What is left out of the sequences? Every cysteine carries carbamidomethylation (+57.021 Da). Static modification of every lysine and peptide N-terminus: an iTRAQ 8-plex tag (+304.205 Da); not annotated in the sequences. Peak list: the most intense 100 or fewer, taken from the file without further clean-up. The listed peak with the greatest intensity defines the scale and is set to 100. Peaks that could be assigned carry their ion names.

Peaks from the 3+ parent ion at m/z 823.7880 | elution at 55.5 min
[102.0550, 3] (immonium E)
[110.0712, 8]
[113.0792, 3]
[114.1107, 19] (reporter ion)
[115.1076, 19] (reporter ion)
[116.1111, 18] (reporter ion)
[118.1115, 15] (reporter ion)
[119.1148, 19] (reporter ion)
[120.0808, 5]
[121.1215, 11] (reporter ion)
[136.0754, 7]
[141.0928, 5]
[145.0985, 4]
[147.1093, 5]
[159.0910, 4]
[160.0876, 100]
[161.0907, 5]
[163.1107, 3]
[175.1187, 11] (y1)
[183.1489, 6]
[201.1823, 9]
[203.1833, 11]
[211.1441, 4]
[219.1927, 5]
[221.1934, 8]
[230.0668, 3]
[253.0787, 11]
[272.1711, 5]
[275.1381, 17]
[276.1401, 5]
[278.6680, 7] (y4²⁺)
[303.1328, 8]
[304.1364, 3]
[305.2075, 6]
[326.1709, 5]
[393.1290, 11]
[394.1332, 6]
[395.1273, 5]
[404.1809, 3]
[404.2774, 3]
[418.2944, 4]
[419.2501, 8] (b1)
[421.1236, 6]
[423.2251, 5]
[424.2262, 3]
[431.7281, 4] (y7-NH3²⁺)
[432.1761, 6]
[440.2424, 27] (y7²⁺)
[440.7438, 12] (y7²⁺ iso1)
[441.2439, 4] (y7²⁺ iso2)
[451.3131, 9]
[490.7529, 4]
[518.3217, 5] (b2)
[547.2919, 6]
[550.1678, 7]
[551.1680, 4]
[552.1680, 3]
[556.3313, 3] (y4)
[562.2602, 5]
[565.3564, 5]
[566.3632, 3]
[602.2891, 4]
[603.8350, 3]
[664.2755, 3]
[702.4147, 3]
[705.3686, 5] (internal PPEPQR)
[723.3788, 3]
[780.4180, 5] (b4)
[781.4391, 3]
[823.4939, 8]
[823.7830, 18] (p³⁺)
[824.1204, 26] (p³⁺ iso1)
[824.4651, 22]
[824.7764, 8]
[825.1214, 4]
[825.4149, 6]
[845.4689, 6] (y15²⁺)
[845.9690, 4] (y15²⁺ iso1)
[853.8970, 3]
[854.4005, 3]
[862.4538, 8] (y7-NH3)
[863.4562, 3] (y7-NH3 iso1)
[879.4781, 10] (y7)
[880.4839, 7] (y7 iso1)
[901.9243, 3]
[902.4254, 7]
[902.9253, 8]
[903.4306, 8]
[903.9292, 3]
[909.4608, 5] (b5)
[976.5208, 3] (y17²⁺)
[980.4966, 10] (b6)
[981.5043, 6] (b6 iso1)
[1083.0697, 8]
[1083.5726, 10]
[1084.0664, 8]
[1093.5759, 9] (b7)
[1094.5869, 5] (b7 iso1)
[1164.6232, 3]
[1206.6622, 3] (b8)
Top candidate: NVFDEAILAALEPPEPQRR
Chance of being right: 0.99
Next best: nothing close
Elemental formula: C103[13C]7H177N30[15N]O33 | Calculated monoisotopic mass: 2468.3330 Da | Bond coverage: 10 of 18 | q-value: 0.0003 | Precursor neutral mass: 2468.342 Da | Order not fixed by the main ion series: F3-D4, A9-E12, P13-E15, P16-R18

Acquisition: Sample: Penaeus vannamei. Recorded for this sample: material: hepatopancreas; treatment: white spot syndrome virus infection; time: 12 h post infection. The protein sample was treated with trypsin for digestion. Instrument used: Q Exactive HF.